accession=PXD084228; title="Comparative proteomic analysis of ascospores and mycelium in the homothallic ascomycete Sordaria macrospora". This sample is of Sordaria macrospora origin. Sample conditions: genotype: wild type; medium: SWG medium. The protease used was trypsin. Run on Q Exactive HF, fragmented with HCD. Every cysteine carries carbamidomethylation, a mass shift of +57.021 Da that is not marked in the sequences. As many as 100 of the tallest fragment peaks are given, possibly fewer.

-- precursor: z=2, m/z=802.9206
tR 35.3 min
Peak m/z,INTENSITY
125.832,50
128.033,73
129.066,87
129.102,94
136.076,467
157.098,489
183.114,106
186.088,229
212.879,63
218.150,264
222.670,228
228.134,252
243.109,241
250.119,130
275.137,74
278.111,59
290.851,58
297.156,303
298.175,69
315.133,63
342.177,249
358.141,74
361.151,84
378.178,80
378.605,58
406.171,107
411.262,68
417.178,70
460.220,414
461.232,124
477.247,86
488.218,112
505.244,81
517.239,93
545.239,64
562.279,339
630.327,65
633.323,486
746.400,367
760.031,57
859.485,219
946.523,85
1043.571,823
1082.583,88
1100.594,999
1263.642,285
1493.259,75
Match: VGANYGPSLLATNEAK
Reliability: secure, 99%
Alternative assignments: n/a
Elemental formula: C70H113N19O24
Calculated monoisotopic mass: 1603.8206 Da
Precursor mass error: +3.8 ppm
Explained intensity: 77%
Species: Sordaria macrospora
Observed mass: 1603.827 Da
Peak identities:
218.150: y2 +AK
461.232: y4 +NE
562.279: y5 +T
633.323: y6 +A
746.400: y7 +L
859.485: y8 +L
946.523: y9 +S
1100.594: y11 +GP
1263.642: y12 +Y
157.098: b2 +VG
228.134: b3 +A
342.177: b4 +N
505.244: b5 +Y
1043.571: b11
1082.583: y11-H2O
488.218: b5-NH3
545.239: b6-NH3
129.102: a2
477.247: a5
129.066: GA internal
186.088: AN internal
243.109: GAN internal
250.119: NY-CO internal
278.111: NY internal
298.175: PSL internal
406.171: GANY internal
411.262: PSLL internal
136.076: Y immonium